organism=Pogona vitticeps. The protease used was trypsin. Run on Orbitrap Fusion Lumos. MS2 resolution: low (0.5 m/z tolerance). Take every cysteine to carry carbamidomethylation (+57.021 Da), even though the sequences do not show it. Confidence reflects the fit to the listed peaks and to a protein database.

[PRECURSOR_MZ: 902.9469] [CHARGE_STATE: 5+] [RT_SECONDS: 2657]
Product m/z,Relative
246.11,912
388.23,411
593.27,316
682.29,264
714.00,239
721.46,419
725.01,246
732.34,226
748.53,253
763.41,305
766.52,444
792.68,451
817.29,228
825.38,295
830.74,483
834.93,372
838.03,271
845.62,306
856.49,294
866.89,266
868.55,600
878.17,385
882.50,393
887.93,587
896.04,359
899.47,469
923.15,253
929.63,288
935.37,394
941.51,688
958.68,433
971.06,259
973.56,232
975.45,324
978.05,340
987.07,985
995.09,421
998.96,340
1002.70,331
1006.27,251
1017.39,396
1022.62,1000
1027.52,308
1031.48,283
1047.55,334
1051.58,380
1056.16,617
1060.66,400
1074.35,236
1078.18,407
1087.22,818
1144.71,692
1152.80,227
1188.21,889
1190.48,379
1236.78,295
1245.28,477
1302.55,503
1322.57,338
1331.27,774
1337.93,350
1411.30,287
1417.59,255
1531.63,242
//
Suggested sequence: CININWRCDNDNDCGDNSDEAGCSHSCSSNQFKCNSGR
Conf.: almost certain
Other candidates: none in contention
Modified residues: only the fixed ones
Molecular formula: C171H260N62O71S6
Theoretical neutral mass: 4509.6965 Da
Precursor mass error: +0.4 ppm
Backbone bonds with an ion: 17 of 37
Protein match: Prolow-density lipoprotein receptor-related protein 1 isoform X1 (LRP1, A0A6J0SDP0)
Position in protein: 1066-1103
Species: Pogona vitticeps
Measured neutral mass: 4509.698 Da
Stretches of unproven order: C1-N3, N5-N10, D11-D13, C23-H25, S26-Q31, C34-R38
What each peak is: 1022.62 y18++, 987.07 y17++, 246.11 a2, 1188.21 y21++, 1087.22 y19++, 1331.27 y24++, 1144.71 y20++, 1056.16 y28+++, 868.55 y7, 887.93 y24+++, 1302.55 y23++, 830.74 y22+++, 1245.28 y22++, 899.47 prec-H2O^5, 792.68 y21+++, 766.52 y13++, 958.68 y16++, 721.46 y6, 388.23 b3, 1337.93 y34+++, 593.27 y5, 763.41 y20+++, 929.63 a7, 1411.30 y25++, 725.01 y19+++, 1531.63 y13, 973.56 y26-H2O+++